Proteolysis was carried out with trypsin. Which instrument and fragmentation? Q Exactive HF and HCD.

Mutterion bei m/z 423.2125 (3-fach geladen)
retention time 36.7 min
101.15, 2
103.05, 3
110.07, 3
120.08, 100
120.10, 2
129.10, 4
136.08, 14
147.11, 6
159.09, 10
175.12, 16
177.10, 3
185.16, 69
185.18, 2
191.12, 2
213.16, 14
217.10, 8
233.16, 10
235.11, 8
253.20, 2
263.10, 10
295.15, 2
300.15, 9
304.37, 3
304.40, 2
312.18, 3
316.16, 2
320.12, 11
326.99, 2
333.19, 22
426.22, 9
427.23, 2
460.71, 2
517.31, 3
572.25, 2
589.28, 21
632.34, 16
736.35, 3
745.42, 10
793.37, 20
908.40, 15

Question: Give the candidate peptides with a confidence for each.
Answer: {"VLFDGFYNHR": 0.99}

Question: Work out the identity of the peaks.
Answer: 110.07: immonium H; 120.08: immonium F; 136.08: immonium Y; 175.12: y1; 185.16: a2; 213.16: b2; 235.11: FD-CO internal; 263.10: FD internal; 295.15: y2-NH3; 312.18: y2; 320.12: FDG internal; 426.22: y3; 572.25: y4-NH3; 589.28: y4; 736.35: y5; 793.37: y6; 908.40: y7

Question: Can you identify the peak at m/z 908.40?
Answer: The peak at m/z 908.40 is assigned to y7, which represents the last 7 residues (DGFYNHR), charge 1+.